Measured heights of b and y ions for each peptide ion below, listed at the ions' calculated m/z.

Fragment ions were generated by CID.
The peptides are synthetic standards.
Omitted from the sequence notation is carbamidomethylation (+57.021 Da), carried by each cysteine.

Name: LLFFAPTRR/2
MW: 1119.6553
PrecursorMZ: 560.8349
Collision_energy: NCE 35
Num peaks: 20
175.119 230 y1+
227.175 320 b2+
265.164 60 y4++
300.682 410 y5++
331.220 20 y2+
374.244 430 b3+
432.268 50 y3+
447.751 999 y7++
473.779 40 b8++
504.293 549 y8++
521.312 70 b4+
529.320 639 y4+
592.349 60 b5+
600.358 230 y5+
689.402 70 b6+
747.426 220 y6+
790.450 10 b7+
894.494 210 y7+
946.551 360 b8+
1007.578 20 y8+

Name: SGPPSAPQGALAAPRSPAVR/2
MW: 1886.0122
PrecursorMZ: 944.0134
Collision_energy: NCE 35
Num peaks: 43
339.166 51 b4+
426.198 34 b5+
442.277 288 y4+
497.235 102 b6+
519.314 34 y10++
529.309 271 y5+
554.833 34 y11++
583.344 51 y12++
594.288 34 b7+
647.373 34 y13++
679.862 34 b15++
685.410 17 y6+
695.899 559 y14++
722.347 339 b8+
723.378 51 b16++
731.418 390 y15++
771.905 34 b17++
774.934 85 y16++
779.368 85 b9+
782.463 322 y7+
807.423 51 b18++
823.460 135 y17++
850.405 186 b10+
853.500 186 y8+
856.958 102 b19++
871.987 813 y18++
900.497 288 y19++
924.537 169 y9+
963.489 68 b11+
1034.526 102 b12+
1037.621 85 y10+
1105.564 254 b13+
1108.659 85 y11+
1165.680 135 y12+
1293.739 17 y13+
1358.718 372 b15+
1390.791 372 y14+
1445.750 322 b16+
1461.828 34 y15+
1548.860 34 y16+
1613.839 102 b18+
1645.913 51 y17+
1712.908 999 b19+

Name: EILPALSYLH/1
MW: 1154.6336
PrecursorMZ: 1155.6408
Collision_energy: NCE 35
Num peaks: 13
356.218 10 b3+
432.224 110 y3+
519.256 190 y4+
524.308 60 b5+
632.340 150 y5+
637.392 70 b6+
703.377 30 y6+
724.424 40 b7+
800.430 999 y7+
887.487 839 b8+
913.514 340 y8+
1000.571 789 b9+
1026.598 70 y9+

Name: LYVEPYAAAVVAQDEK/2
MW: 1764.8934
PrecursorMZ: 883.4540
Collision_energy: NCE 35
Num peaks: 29
277.155 90 b2+
376.223 70 b3+
391.182 40 y3+
501.267 10 y10++
505.266 170 b4+
519.241 50 y4+
590.278 210 y5+
631.325 180 y12++
689.346 250 y6+
695.846 40 y13++
745.380 70 y14++
765.382 40 b6+
788.415 140 y7+
836.419 100 b7+
859.452 170 y8+
907.456 80 b8+
930.489 170 y9+
978.493 90 b9+
1001.526 90 y10+
1077.562 130 b10+
1164.589 40 y11+
1176.630 110 b11+
1247.667 40 b12+
1261.642 999 y12+
1375.726 40 b13+
1390.685 180 y13+
1489.753 90 y14+
1490.753 80 b14+
1619.795 10 b15+

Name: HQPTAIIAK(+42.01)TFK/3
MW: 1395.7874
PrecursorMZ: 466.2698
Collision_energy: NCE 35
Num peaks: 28
147.113 30 y1+
232.616 10 b4++
266.125 10 b2+
268.135 20 b5++
283.171 30 y4++
294.181 190 y2+
318.689 160 y5++
324.677 300 b6++
363.178 30 b3+
375.231 679 y6++
381.219 689 b7++
395.229 170 y3+
416.737 490 b8++
431.773 170 y7++
501.790 230 b9++
517.816 10 y9++
535.262 500 b5+
552.314 270 b10++
565.334 370 y4+
566.342 110 y10++
625.848 50 b11++
630.372 20 y11++
636.372 739 y5+
648.346 999 b6+
749.456 450 y6+
761.430 110 b7+
832.468 10 b8+
862.540 20 y7+

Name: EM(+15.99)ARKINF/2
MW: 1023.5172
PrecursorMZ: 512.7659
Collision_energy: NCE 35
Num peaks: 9
280.129 50 y2+
374.727 20 y6++
393.213 10 y3+
430.226 110 b7++
448.245 90 y7++
504.223 999 b4+
632.318 20 b5+
745.403 70 b6+
748.446 30 y6+

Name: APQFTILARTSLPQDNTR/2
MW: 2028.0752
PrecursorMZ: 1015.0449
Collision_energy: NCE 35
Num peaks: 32
390.210 362 y3+
444.224 22 b4+
499.793 11 b9++
505.237 33 y4+
545.272 11 b5+
658.356 33 b6+
686.371 44 y12++
730.348 340 y6+
742.913 33 y13++
771.440 44 b7+
793.436 22 y14++
820.444 22 b15++
842.477 44 b8+
843.432 99 y7+
866.971 99 y15++
927.989 88 b17++
930.464 132 y8+
931.000 165 y16++
979.526 88 y17++
998.578 154 b9+
1031.512 176 y9+
1099.626 44 b10+
1186.658 88 b11+
1187.613 33 y10+
1258.650 22 y11+
1299.742 406 b12+
1371.734 11 y12+
1396.795 22 b13+
1524.853 66 b14+
1639.880 999 b15+
1753.923 11 b16+
1854.971 44 b17+